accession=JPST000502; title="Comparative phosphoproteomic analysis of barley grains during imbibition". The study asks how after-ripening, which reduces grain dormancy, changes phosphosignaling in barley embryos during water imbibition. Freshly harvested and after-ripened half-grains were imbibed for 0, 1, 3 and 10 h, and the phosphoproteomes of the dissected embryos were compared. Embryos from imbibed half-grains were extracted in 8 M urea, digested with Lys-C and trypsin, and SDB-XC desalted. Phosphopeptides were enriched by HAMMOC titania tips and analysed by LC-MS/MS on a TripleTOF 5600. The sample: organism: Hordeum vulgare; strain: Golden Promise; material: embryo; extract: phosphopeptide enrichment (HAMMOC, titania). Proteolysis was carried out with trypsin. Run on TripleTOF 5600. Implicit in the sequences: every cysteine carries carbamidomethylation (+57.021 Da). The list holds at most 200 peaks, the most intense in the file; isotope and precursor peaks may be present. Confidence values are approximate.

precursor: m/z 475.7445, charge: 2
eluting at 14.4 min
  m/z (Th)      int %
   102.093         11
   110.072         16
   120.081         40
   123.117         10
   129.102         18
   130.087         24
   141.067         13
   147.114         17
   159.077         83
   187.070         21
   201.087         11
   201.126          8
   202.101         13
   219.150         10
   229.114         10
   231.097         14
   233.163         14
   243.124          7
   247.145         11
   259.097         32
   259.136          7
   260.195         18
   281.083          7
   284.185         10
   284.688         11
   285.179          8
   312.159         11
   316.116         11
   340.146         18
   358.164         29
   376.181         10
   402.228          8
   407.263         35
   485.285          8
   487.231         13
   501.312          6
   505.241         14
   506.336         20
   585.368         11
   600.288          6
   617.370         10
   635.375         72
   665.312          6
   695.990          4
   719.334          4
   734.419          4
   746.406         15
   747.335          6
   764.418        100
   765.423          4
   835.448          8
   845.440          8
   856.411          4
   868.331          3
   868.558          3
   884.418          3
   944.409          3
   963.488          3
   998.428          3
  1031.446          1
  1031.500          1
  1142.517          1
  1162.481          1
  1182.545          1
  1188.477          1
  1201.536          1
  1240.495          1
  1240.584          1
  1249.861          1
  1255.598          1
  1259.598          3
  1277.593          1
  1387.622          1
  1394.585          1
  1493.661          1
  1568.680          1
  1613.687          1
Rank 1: DAEEVFIK
Confidence in the match: firm, 99%
Modified residues: none
Elemental formula: C43H67N9O15
Theoretical neutral mass: 949.4757 Da
Precursor mass error: -1.3 ppm
Bonds covered: 7 of 7
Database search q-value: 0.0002
Identified fragments: 120.081 [F immonium], 129.102 [y1-H2O], 130.087 [y1-NH3], 147.114 [y1], 159.077 [a2], 187.070 [b2], 201.087 [internal AE], 219.150 [internal VF-CO], 247.145 [internal VF], 260.195 [y2], 316.116 [b3], 407.263 [y3], 506.336 [y4], 617.370 [y5-H2O], 635.375 [y5], 746.406 [y6-H2O], 764.418 [y6], 765.423 [y6 iso1], 835.448 [y7]